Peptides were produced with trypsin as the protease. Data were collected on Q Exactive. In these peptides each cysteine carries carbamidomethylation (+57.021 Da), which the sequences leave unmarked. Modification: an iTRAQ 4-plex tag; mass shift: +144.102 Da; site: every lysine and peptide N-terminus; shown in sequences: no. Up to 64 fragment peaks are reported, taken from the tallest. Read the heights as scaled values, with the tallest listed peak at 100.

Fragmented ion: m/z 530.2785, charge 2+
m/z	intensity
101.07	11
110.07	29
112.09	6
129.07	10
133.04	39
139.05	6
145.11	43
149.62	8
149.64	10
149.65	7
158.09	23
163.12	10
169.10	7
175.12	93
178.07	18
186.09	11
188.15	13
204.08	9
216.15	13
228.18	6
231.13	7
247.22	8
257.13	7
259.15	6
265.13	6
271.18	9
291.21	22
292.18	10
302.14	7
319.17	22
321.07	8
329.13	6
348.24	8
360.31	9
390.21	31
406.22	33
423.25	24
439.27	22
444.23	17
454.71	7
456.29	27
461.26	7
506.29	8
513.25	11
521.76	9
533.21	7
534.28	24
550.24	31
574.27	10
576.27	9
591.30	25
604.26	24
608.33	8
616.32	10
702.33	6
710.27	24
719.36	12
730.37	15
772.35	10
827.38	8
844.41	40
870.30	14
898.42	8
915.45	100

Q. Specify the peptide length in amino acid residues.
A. The peptide has 8 residues.

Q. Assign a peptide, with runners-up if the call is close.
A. ANNCPALR (secure, 99%)

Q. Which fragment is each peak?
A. Imm-R-NH3 112.09; Imm-C(cam) 133.04; tag ion 145.11; y(1)-NH3 158.09; y(1) 175.12; a(1) 188.15; b(1) 216.15; y(2)-NH3 271.18; internal CPA 329.13; y(4)-NH3 439.27; b(3) 444.23; y(4) 456.29; prec-NH3(2+) 521.76; a(4) 576.27; b(4) 604.26; y(5) 616.32; y(6) 730.37; b(6) 772.35; y(7)-NH3 827.38; y(7) 844.41

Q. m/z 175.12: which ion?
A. At m/z 175.12: y(1), corresponding to the last residue (R), charge 1+.

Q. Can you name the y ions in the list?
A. y1, y4, y5, y6 and y7.